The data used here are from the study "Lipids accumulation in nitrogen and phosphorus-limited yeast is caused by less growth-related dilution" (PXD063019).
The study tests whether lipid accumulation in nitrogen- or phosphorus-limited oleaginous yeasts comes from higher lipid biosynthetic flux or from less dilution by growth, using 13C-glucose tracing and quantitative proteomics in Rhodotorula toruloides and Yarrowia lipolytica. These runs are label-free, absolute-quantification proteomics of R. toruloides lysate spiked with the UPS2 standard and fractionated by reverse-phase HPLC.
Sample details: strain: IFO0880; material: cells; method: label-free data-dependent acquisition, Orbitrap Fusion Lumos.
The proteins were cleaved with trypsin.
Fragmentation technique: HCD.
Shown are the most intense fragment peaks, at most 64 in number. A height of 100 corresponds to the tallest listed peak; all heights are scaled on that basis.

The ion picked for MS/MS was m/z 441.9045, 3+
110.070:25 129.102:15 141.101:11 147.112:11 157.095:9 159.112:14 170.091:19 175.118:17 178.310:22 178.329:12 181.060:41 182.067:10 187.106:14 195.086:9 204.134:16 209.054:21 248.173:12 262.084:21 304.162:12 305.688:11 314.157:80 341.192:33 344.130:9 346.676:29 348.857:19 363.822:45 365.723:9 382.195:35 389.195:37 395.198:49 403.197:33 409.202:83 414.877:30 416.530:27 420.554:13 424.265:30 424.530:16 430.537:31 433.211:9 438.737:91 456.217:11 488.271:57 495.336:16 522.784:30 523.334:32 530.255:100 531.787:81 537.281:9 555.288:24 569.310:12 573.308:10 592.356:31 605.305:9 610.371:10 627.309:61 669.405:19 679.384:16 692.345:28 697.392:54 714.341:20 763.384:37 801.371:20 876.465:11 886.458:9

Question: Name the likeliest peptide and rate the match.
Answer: GRPLVSSPPEER (prob. 0.99)

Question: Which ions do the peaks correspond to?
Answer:
| m/z | ion |
|---|---|
| 175.12 | y1 |
| 304.16 | y2 |
| 305.69 | b6^2+ |
| 314.16 | y5^2+ |
| 424.27 | b4 |
| 495.34 | a5 |
| 523.33 | b5 |
| 530.26 | y4 |
| 592.36 | b6-18 |
| 610.37 | b6 |
| 627.31 | y5 |
| 669.41 | a7 |
| 679.38 | b7-18 |
| 697.39 | b7 |
| 714.34 | y6 |
| 801.37 | y7 |

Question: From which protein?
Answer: RHTO0S32e00584g1_1 (RHTO0S_32e00584g, A0A061BIC0, Rhodotorula toruloides), residues 233 to 244 (not unique: other genes encoding it, 2).

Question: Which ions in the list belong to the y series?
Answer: y1, y2, y4, y5, y6 and y7.